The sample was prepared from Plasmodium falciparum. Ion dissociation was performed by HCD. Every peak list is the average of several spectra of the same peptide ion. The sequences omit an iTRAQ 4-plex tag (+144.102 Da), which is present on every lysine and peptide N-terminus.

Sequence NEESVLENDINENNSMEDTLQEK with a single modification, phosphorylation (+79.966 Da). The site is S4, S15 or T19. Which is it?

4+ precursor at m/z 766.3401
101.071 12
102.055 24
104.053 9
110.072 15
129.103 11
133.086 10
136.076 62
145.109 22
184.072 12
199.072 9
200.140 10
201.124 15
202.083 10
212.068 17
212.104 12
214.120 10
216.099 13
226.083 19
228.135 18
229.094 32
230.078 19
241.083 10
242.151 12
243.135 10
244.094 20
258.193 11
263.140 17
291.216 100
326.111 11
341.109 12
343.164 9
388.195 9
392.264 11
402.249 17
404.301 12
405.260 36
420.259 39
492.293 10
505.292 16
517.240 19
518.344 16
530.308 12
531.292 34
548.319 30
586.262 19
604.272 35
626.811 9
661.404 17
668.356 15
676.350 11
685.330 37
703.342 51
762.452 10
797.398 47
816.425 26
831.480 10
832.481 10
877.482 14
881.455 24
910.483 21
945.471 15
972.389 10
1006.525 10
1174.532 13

A modification at S15 accounts for y5 at 762.452, y6 at 877.482 and y7 at 1006.525, whereas one at T19 does not. A fit to b5 at 703.342, b6 at 816.425 and b7 at 945.471 is obtained with S15 and not with S4. The site of modification is S15; the peptide is NEESVLENDINENNS[Phospho]MEDTLQEK.

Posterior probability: 99%
Annotated peaks: 101.071: immonium Q, 102.055: immonium E, 104.053: immonium M, 145.109: whole tag, 200.140: int. IN-CO, 202.083: int. ND-CO, 216.099: int. EN-CO, 226.083: int. EN-H2O, 228.135: int. IN, 229.094: int. NN, 230.078: int. ND, 242.151: int. LQ, 243.135: int. LE, 244.094: int. EN, 291.216: y1, 343.164: int. NDI, 388.195: b2, 402.249: y2-H2O, 420.259: y2, 517.240: b3, 530.308: y3-H2O, 531.292: y3-NH3, 548.319: y3, 586.262: b4-H2O, 604.272: b4, 661.404: y4, 685.330: b5-H2O, 703.342: b5, 762.452: y5, 816.425: b6, 877.482: y6, 945.471: b7, 1006.525: y7, 1174.532: b9